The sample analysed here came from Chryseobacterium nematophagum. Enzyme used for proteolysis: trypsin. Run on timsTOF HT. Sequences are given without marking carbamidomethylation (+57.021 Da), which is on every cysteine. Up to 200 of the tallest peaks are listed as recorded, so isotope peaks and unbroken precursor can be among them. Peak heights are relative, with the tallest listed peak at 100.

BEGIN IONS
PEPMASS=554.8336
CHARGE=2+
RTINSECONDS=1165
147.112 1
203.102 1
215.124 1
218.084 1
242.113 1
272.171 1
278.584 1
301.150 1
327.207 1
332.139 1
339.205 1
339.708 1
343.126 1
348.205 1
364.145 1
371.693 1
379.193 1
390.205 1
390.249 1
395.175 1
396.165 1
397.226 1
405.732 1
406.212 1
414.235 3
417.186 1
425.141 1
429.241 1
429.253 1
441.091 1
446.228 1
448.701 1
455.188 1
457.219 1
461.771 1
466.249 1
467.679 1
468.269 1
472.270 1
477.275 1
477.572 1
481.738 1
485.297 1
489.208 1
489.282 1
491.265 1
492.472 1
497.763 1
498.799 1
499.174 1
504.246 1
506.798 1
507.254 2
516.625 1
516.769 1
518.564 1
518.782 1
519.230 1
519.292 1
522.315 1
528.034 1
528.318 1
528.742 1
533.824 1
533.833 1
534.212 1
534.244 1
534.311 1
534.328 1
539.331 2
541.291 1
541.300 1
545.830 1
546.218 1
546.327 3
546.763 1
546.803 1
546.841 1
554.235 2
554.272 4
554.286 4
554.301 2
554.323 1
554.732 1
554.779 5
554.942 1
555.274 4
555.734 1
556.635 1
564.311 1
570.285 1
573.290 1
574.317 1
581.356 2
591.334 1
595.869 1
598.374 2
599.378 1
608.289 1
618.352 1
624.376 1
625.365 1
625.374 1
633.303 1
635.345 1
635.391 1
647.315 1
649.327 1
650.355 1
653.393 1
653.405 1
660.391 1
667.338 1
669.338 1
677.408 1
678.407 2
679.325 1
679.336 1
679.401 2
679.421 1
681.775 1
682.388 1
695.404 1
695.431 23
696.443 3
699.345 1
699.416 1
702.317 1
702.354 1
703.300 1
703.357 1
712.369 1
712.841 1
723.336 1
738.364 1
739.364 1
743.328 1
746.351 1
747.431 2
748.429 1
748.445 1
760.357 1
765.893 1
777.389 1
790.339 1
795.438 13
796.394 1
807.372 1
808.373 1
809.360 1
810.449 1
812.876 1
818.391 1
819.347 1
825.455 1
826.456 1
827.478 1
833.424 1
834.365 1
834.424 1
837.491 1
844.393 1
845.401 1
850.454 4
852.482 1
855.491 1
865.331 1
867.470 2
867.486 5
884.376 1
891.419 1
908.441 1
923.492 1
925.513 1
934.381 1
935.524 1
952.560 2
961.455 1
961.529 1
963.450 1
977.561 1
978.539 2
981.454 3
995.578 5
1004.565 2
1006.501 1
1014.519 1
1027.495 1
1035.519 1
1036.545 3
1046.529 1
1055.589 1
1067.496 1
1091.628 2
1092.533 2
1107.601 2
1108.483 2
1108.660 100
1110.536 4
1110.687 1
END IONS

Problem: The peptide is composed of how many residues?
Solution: Its length is 10 residues.

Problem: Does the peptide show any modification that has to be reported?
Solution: The answer is no.

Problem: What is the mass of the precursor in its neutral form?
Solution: By the relation M = (m/z − 1.00728) × 2, M is 1107.653 Da.

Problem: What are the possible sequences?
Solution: LKGDPIGRPR [0.99]

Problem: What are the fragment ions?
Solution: {"1108.66": "precursor", "695.43": "y6", "867.49": "y8", "995.58": "y9", "850.45": "y8-NH3", "414.24": "b4", "546.33": "precursor-NH3 2+", "678.41": "y6-NH3", "581.36": "y5-NH3", "978.54": "y9-NH3", "598.37": "y5", "485.30": "y4", "599.38": "y5 13C", "301.15": "int. KGD", "837.49": "b8", "468.27": "y4-NH3", "810.45": "y7", "405.73": "y7 2+", "545.83": "precursor-H2O 2+", "272.17": "y2", "624.38": "b6", "339.71": "y6-NH3 2+", "977.56": "y9-H2O", "397.23": "y7-NH3 2+", "489.28": "y9-H2O 2+"}

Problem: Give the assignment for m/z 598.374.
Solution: m/z 598.374 is labelled y5, which refers to the last 5 residues (IGRPR), charge 1+.

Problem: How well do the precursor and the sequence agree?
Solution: Calculated m/z: 554.8329; error: +1.2 ppm.

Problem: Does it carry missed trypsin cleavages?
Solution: Count: 1. Location: after K2.